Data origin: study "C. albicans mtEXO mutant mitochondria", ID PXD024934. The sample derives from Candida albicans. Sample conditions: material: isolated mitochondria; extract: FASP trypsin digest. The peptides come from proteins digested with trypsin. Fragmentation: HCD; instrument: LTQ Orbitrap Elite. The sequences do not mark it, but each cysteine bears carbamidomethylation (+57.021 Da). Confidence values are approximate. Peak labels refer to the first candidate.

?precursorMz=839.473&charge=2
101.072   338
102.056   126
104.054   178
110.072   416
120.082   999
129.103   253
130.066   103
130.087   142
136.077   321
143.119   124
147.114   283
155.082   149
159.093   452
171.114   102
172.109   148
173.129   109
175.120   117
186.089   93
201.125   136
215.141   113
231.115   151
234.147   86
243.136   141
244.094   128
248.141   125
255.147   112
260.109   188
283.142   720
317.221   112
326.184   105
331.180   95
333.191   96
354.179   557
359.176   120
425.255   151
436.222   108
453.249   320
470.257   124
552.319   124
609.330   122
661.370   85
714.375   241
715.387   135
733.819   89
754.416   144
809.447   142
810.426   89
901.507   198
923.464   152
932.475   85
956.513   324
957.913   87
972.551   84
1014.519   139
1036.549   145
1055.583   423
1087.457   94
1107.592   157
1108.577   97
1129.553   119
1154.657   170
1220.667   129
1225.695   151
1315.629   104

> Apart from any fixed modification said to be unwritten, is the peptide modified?
Modifications to report: none.

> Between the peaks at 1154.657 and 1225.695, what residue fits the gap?
The distance between the peaks is 71.038, which fits the residue mass of alanine (A), 71.037.

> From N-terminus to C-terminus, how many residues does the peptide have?
Length: 16 residues.

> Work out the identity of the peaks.
y1 +K at 147.114 | y3 +AV at 317.221 | y5 +YE at 609.330 | y7 +TV at 809.447 | y8 +F at 956.513 | y9 +V at 1055.583 | y10 +V at 1154.657 | y11 +A at 1225.695 | y14(2+) +PGQ at 754.416 | b2 +VA at 171.114 | b5 +PGQ at 453.249 | y1-H2O at 129.103 | y1-NH3 at 130.087 | b5-NH3 at 436.222 | a2 at 143.119 | a5 at 425.255 | internal PGQ at 283.142 | internal APGQ at 354.179 | internal PGQAVV at 552.319 | immonium Q at 101.072 | immonium E at 102.056 | immonium F at 120.082 | immonium Y at 136.077

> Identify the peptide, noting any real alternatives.
1. VAPGQAVVFTVYEAVK [confident]

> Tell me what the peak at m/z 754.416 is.
The m/z 754.416 peak is y14(2+), meaning the last 14 residues (PGQAVVFTVYEAVK), charge 2+.